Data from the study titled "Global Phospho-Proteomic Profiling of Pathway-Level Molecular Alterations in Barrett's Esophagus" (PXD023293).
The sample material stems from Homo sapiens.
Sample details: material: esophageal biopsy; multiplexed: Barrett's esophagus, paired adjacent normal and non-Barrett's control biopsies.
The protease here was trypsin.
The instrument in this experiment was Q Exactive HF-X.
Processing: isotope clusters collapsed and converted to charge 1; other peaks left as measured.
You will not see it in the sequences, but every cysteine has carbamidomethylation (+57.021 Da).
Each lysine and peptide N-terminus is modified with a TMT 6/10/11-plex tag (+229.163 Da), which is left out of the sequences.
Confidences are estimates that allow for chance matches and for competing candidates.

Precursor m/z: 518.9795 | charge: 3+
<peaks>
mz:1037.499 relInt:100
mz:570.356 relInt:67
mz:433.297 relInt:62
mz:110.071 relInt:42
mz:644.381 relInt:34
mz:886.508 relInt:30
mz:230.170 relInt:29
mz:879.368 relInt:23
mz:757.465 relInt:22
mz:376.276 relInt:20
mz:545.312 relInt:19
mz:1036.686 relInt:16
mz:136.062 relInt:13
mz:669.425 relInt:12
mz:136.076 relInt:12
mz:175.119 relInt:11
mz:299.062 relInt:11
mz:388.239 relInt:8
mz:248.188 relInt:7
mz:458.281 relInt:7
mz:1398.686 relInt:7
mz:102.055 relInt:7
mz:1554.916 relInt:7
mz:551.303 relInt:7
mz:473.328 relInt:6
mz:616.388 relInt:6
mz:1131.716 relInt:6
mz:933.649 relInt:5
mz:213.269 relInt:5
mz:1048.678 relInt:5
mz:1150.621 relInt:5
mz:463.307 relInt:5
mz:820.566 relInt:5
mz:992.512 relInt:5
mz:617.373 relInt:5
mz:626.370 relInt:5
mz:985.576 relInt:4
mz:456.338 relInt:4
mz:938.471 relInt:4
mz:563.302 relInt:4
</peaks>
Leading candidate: VESVLEVHGK (very strong)
Modifications: only the fixed ones; Molecular formula: C64[13C]8H121N15[15N]2O20; Precursor mass error: -1.0 ppm; Cleavages seen: 8 of 9; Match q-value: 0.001; Organism: Homo sapiens; Measured neutral mass: 1553.917 Da; Termini: one end was not made by the enzyme; Residues whose order the peaks leave open: V1-E2
Fragment matches:
m/z 102.055: Imm-E
m/z 110.071: Imm-H
m/z 230.170: whole tag
m/z 376.276: y1
m/z 433.297: y2
m/z 458.281: b2
m/z 545.312: b3
m/z 570.356: y3
m/z 616.388: a4
m/z 626.370: b4-H2O
m/z 644.381: b4
m/z 669.425: y4
m/z 757.465: b5
m/z 886.508: b6
m/z 985.576: b7
m/z 1554.916: parent